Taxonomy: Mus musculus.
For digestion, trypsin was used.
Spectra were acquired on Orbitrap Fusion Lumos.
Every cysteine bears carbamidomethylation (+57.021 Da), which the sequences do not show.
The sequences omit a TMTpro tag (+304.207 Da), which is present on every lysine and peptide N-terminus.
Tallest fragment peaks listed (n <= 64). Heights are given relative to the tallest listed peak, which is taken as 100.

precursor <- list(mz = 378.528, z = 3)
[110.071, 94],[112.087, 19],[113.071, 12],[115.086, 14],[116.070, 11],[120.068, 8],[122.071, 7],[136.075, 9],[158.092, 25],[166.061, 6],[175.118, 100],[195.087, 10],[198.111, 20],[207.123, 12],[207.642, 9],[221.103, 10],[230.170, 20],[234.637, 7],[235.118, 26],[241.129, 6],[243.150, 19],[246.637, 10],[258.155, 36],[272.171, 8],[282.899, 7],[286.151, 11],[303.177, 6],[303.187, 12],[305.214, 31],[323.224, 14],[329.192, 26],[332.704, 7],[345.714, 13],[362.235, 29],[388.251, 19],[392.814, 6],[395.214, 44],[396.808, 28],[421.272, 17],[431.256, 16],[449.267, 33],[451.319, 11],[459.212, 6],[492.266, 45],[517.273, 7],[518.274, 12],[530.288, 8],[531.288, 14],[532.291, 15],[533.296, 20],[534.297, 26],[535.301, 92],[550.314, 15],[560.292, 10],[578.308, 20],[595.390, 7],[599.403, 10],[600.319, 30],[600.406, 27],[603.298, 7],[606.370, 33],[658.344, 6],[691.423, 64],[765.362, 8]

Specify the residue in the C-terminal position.
It is arginine (R).

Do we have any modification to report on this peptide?
Yes, the peptide bears oxidation on M6.

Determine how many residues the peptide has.
Peptide length = 7 residues.

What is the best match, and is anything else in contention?
GSEPHM[Oxidation]R
Assignment confidence: high, 95%

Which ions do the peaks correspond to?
{"y1": 175.118, "y3": 459.212, "b1": 362.235, "b2": 449.267, "b3": 578.308, "y1-NH3": 158.092, "y2-CH4SO": 258.155, "y3-CH4SO": 395.214, "y4-CH4SO": 492.266, "b2-H2O": 431.256, "a2": 421.272, "a3": 550.314, "immonium H": 110.071, "immonium R-NH3": 112.087, "cleaved tag": 305.214}

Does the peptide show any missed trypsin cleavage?
No missed cleavages.